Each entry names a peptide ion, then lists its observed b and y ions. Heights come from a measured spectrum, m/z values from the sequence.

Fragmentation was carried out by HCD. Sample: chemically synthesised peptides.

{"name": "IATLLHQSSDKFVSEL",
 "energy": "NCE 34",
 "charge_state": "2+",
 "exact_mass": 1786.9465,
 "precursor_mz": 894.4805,
 "peaks": [[132.102, 9, "y1+"], [185.128, 62, "b2+"], [261.145, 7, "y2+"], [286.176, 100, "b3+"], [348.177, 19, "y3+"], [399.260, 61, "b4+"], [447.245, 4, "y4+"], [512.344, 17, "b5+"], [597.828, 14, "b11++"], [638.812, 8, "y11++"], [649.403, 39, "b6+"], [671.362, 43, "b12++"], [720.896, 20, "b13++"], [722.408, 11, "y6+"], [777.462, 37, "b7+"], [828.933, 6, "b15++"], [837.435, 5, "y7+"], [837.938, 7, "y15++"], [864.494, 20, "b8+"], [924.467, 5, "y8+"], [951.526, 11, "b9+"], [1066.553, 56, "b10+"], [1139.558, 12, "y10+"], [1194.648, 26, "b11+"], [1276.617, 31, "y11+"], [1341.716, 7, "b12+"], [1389.701, 6, "y12+"], [1440.785, 9, "b13+"]]}

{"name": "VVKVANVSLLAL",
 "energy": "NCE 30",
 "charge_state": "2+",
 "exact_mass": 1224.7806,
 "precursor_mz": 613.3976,
 "peaks": [[132.102, 26, "y1+"], [199.144, 13, "b2+"], [203.139, 67, "y2+"], [316.223, 10, "y3+"], [327.239, 4, "b3+"], [355.732, 3, "b7++"], [399.248, 18, "b8++"], [426.307, 5, "b4+"], [455.790, 19, "b9++"], [497.345, 6, "b5+"], [512.332, 20, "b10++"], [611.388, 11, "b6+"], [710.456, 23, "b7+"], [797.488, 32, "b8+"], [910.572, 100, "b9+"], [1023.656, 24, "b10+"], [1027.651, 6, "y10+"], [1094.693, 11, "b11+"]]}

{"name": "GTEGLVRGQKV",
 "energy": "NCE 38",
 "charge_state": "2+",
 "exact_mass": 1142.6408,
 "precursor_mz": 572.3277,
 "peaks": [[159.076, 36, "b2+"], [246.181, 20, "y2+"], [428.772, 17, "y8++"], [587.362, 26, "y5+"], [686.431, 54, "y6+"], [799.515, 28, "y7+"], [856.536, 100, "y8+"], [898.474, 29, "b9+"], [985.579, 53, "y9+"]]}

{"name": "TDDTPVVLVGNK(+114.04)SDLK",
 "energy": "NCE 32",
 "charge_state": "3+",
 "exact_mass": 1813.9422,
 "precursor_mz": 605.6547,
 "peaks": [[147.113, 34, "y1+"], [217.082, 43, "b2+"], [260.197, 28, "y2+"], [332.109, 24, "b3+"], [433.157, 15, "b4+"], [462.256, 14, "y4+"], [487.767, 8, "y8++"], [629.278, 14, "b6+"], [691.904, 17, "y12++"], [704.394, 10, "y5+"], [728.346, 20, "b7+"], [818.437, 15, "y6+"], [857.455, 7, "y15++"], [875.458, 100, "y7+"], [974.527, 65, "y8+"], [1087.611, 55, "y9+"], [1186.679, 31, "y10+"], [1285.747, 8, "y11+"]]}

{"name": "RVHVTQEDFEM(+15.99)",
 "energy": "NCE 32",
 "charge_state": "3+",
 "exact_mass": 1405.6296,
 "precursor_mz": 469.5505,
 "peaks": [[166.053, 75, "y1+"], [197.121, 5, "b3++"], [246.656, 3, "b4++"], [256.177, 7, "b2+"], [295.096, 2, "y2+"], [297.180, 9, "b5++"], [361.209, 18, "b6++"], [393.236, 55, "b3+"], [425.730, 22, "b7++"], [483.244, 100, "b8++"], [492.304, 37, "b4+"], [556.778, 4, "b9++"], [593.352, 20, "b5+"], [721.410, 8, "b6+"], [850.453, 6, "b7+"], [965.480, 54, "b8+"], [1112.548, 4, "b9+"]]}

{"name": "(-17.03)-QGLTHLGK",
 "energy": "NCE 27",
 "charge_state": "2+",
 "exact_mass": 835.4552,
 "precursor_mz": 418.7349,
 "peaks": [[147.113, 44, "y1+"], [169.061, 5, "b2+"], [204.134, 100, "y2+"], [227.642, 5, "y4++"], [278.166, 41, "y5++"], [282.145, 14, "b3+"], [317.218, 85, "y3+"], [334.708, 17, "y6++"], [363.219, 9, "y7++"], [383.193, 27, "b4+"], [454.277, 79, "y4+"], [520.251, 84, "b5+"], [555.325, 52, "y5+"], [633.336, 37, "b6+"], [668.409, 4, "y6+"], [690.357, 35, "b7+"]]}

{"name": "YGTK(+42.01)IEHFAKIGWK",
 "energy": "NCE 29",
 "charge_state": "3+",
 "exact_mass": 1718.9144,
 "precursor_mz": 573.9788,
 "peaks": [[147.113, 8, "y1+"], [221.092, 12, "b2+"], [322.140, 1, "b3+"], [333.192, 2, "y2+"], [390.214, 6, "y3+"], [425.253, 3, "y7++"], [436.219, 4, "b7++"], [492.245, 1, "b4+"], [493.782, 10, "y8++"], [503.298, 4, "y4+"], [558.303, 6, "y9++"], [614.846, 19, "y10++"], [631.393, 4, "y5+"], [665.861, 1, "b11++"], [699.898, 27, "y11++"], [702.430, 9, "y6+"], [734.372, 1, "b6+"], [750.422, 38, "y12++"], [778.933, 100, "y13++"], [849.498, 12, "y7+"], [871.431, 1, "b7+"], [986.557, 4, "y8+"], [1115.600, 5, "y9+"], [1228.684, 3, "y10+"]]}

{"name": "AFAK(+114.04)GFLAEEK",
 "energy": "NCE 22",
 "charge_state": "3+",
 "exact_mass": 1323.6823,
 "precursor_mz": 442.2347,
 "peaks": [[147.113, 6, "y1+"], [219.113, 33, "b2+"], [238.621, 6, "y4++"], [266.648, 7, "b4++"], [276.155, 13, "y2+"], [290.150, 7, "b3+"], [295.158, 16, "b5++"], [368.692, 9, "b6++"], [405.198, 14, "y3+"], [425.235, 5, "b7++"], [476.235, 86, "y4+"], [518.277, 35, "y8++"], [525.274, 10, "b9++"], [532.288, 5, "b4+"], [553.796, 100, "y9++"], [589.319, 62, "y5+"], [627.330, 20, "y10++"], [736.388, 30, "y6+"], [793.409, 41, "y7+"], [849.462, 4, "b7+"]]}

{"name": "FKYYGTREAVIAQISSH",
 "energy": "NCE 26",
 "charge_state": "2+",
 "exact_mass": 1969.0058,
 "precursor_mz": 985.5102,
 "peaks": [[156.077, 100, "y1+"], [243.109, 36, "y2+"], [276.171, 15, "b2+"], [330.141, 47, "y3+"], [443.225, 36, "y4+"], [571.283, 14, "y5+"], [642.321, 31, "y6+"], [700.372, 10, "b12++"], [755.405, 21, "y7+"], [764.401, 33, "b13++"], [820.943, 22, "b14++"], [847.928, 16, "y15++"], [907.975, 24, "b16++"], [1215.616, 20, "b10+"], [1328.700, 30, "b11+"], [1399.737, 22, "b12+"], [1527.795, 20, "b13+"], [1640.880, 22, "b14+"]]}

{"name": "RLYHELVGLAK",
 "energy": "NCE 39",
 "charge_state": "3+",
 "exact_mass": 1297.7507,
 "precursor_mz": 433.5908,
 "peaks": [[147.113, 30, "y1+"], [218.150, 23, "y2+"], [285.661, 49, "b4++"], [331.234, 4, "y3+"], [350.182, 100, "b5++"], [388.255, 22, "y4+"], [406.724, 28, "b6++"], [433.256, 69, "b3+"], [433.758, 2, "y8++"], [456.259, 3, "b7++"], [484.769, 5, "b8++"], [487.324, 9, "y5+"], [570.315, 52, "b4+"], [600.408, 4, "y6+"], [699.357, 35, "b5+"], [729.451, 2, "y7+"], [812.441, 7, "b6+"], [911.510, 2, "b7+"], [968.531, 11, "b8+"]]}

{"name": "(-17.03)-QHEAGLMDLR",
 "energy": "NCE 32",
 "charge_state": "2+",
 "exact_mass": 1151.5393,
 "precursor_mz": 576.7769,
 "peaks": [[175.119, 28, "y1+"], [249.098, 97, "b2+"], [288.203, 100, "y2+"], [378.141, 71, "b3+"], [403.230, 8, "y3+"], [449.178, 28, "b4+"], [506.199, 36, "b5+"], [521.261, 3, "y9++"], [534.270, 24, "y4+"], [619.283, 9, "b6+"], [647.354, 11, "y5+"], [704.376, 59, "y6+"], [750.324, 3, "b7+"], [775.413, 58, "y7+"], [865.351, 12, "b8+"], [904.456, 46, "y8+"]]}